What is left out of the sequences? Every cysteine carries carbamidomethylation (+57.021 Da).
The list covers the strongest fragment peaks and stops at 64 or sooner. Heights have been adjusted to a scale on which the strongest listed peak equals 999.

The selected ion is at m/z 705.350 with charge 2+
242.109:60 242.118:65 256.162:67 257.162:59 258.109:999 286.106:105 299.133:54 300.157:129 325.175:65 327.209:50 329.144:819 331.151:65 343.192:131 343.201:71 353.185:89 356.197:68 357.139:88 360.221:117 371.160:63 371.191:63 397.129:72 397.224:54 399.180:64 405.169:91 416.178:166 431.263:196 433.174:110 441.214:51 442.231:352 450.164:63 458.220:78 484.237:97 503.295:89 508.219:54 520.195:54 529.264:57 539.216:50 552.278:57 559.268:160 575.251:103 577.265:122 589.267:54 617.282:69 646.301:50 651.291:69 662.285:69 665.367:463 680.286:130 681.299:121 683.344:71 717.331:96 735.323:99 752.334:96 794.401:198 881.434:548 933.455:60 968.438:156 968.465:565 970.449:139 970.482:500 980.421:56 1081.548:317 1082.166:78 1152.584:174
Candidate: DAAAISSEYAAAAAK
Confidence: confident, 99%
Other candidates: none
Mods: none; Formula: C60H96N16O23; Monoisotopic mass: 1408.6834 Da; Matched intensity: 52%; Cleavages seen: 8 of 14; Residues the ladder does not order: D1-A3, Y9-A10, A12-K15
Assigned peaks: 256.162 [int(AAI)]; 258.109 [b3]; 329.144 [b4]; 343.201 [y4-17]; 360.221 [y4]; 431.263 [y5]; 441.214 [y9^2]; 442.231 [b5]; 529.264 [b6]; 665.367 [y7]; 794.401 [y8]; 881.434 [y9]; 968.465 [y10]; 1081.548 [y11]; 1152.584 [y12]

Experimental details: Sample origin: Caulobacter vibrioides NA1000. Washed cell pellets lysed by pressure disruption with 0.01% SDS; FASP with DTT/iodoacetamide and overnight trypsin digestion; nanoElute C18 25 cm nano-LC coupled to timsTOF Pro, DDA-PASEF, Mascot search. The enzyme used for digestion was trypsin. What were the spectra measured on? timsTOF Pro.